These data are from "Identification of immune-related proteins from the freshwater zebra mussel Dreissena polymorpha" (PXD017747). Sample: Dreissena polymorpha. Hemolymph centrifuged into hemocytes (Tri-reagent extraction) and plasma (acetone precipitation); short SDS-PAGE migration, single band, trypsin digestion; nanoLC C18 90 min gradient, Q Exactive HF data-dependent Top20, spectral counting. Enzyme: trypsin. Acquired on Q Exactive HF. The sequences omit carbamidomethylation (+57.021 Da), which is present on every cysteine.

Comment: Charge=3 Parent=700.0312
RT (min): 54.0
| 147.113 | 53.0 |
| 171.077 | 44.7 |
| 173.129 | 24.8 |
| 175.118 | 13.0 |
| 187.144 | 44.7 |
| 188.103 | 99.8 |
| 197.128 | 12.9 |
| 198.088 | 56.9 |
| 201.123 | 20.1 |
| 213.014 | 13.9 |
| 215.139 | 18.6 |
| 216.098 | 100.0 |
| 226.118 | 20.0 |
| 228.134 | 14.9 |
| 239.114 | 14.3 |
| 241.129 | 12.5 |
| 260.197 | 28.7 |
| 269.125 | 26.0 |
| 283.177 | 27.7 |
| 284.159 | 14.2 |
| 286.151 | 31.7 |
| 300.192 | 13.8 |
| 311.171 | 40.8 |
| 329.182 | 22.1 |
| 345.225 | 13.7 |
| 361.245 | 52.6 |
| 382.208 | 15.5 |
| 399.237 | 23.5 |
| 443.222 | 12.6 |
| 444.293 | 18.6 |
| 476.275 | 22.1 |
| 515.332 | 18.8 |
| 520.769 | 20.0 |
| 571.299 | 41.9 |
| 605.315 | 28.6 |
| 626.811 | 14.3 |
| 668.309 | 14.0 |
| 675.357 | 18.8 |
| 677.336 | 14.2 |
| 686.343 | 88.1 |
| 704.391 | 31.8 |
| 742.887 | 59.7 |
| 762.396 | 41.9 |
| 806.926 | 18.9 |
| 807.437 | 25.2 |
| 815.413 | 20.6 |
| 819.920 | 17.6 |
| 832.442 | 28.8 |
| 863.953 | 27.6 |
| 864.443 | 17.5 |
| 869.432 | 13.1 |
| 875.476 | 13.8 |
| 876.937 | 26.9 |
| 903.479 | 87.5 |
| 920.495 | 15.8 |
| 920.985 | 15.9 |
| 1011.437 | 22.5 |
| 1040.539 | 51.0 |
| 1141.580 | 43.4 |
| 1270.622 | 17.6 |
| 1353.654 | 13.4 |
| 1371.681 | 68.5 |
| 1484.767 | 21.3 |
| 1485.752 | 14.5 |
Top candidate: NTLNK[Carbamyl]ITETHAQVEDTLK (prob. 0.90)
PTMs: carbamylation on K5 | Theoretical neutral mass: 2097.0702 Da | Explained intensity: 71% | Backbone bonds with an ion: 16 of 17 | Organism: Dreissena polymorpha | Order not shown by the fragments: N1-T2
Peak annotations:
147.113: y1
187.144: TL-CO internal
188.103: a2
197.128: TL-H2O internal
198.088: b2-H2O
215.139: TL internal
216.098: b2
228.134: LN internal
239.114: TH internal
260.197: y2
286.151: NK[Carbamyl] internal
311.171: b3-H2O
329.182: b3
361.245: y3
399.237: LNK[Carbamyl] internal
443.222: b4
476.275: y4
520.769: y9^2+
571.299: y10^2+
605.315: y5
626.811: y11-H2O^2+
677.336: y12-H2O^2+
686.343: y12^2+
704.391: y6
742.887: y13^2+
815.413: y7-NH3
819.920: y14-NH3^2+
832.442: y7
869.432: b15^2+
876.937: y15-NH3^2+
903.479: y8
1040.539: y9
1141.580: y10
1270.622: y11
1353.654: y12-H2O
1371.681: y12
1484.767: y13